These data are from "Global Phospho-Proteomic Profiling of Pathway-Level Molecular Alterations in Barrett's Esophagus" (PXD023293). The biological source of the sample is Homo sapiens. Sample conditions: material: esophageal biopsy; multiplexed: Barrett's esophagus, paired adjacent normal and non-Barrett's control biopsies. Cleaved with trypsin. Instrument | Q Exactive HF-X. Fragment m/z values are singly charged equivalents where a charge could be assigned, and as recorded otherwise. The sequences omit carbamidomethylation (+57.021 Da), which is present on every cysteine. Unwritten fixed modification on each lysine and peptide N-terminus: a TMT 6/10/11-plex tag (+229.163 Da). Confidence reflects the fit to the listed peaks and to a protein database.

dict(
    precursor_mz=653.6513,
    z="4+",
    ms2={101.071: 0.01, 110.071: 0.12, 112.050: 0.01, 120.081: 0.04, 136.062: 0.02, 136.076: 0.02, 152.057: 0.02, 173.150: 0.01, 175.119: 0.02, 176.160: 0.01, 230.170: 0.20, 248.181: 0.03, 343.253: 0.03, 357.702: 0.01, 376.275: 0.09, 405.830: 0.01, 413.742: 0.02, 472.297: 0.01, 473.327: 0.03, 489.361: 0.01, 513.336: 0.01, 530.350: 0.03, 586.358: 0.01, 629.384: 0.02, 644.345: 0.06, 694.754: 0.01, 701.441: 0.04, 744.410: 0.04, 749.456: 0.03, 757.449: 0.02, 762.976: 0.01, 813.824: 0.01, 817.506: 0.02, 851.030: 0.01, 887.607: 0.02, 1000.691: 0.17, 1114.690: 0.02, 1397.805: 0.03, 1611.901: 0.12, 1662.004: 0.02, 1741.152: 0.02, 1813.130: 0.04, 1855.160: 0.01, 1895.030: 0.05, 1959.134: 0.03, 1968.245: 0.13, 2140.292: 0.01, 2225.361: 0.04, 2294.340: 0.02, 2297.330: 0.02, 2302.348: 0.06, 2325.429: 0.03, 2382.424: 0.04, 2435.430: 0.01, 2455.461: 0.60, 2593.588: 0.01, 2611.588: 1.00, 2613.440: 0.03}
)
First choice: LEGDLKGPEVDIKGPK [99%]
Modifications: only the fixed ones | Monoisotopic mass: 2610.5768 Da | Error: -0.3 ppm | Source protein: Neuroblast differentiation-associated protein AHNAK (AHNAK, Q09666) | Position in protein: 3568-3583 | Organism: Homo sapiens | Order taken from the database: G3-D4, P8-E9, V10-D11
Peak annotations: 376.275 y_1 +K, 473.327 y_2 +P, 530.350 y_3 +G, 887.607 y_4 +K, 1000.691 y_5 +I, 749.456 y_10^2, 1855.160 y_11 +K, 1968.245 y_12 +L, 2140.292 y_14 +GD, 343.253 b_1 +L, 472.297 b_2 +E, 644.345 b_4 +GD, 1114.690 b_6 +LK, 586.358 b_7^2 +G, 1397.805 b_9 +PE, 1611.901 b_11 +VD, 694.754 b_13^3 +IK, 2611.588 precursor, 230.170 tag ion